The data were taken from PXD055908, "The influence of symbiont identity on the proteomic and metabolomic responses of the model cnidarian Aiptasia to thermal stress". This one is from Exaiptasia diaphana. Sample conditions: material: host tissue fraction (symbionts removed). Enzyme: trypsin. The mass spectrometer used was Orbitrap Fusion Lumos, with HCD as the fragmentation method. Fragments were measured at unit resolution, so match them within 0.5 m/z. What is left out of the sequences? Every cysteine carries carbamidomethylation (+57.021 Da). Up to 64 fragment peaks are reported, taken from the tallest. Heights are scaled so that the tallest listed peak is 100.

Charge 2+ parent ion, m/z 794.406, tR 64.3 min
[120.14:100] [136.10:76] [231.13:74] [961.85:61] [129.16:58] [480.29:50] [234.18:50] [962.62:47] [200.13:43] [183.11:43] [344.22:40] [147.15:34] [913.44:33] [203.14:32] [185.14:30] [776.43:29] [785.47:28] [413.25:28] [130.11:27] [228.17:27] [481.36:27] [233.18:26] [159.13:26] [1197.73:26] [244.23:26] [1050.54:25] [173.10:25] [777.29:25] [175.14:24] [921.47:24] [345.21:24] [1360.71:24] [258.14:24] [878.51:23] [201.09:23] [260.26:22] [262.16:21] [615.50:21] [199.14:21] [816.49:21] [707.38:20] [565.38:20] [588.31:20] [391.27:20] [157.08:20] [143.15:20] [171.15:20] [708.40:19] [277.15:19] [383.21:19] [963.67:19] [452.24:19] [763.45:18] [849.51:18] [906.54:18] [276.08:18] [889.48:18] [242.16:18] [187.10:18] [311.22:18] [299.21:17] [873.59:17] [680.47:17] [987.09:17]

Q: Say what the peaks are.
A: y1 +K at 147.15, y4 +ASF at 452.24, y5 +L at 565.38, y6 +D at 680.47, y8 +QL at 921.47, y9 +E at 1050.54, y10 +F at 1197.73, y11 +Y at 1360.71, b2 +QV at 228.17, b3 +Y at 391.27, y1-18 at 129.16, y2-18 at 276.08, y2-17 at 277.15, y7-17 at 776.43, a2 at 200.13, precursor-18(2+) at 785.47, imm(F) at 120.14, imm(Y) at 136.10

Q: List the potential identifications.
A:
  QVYFEQLDLASFK: almost certain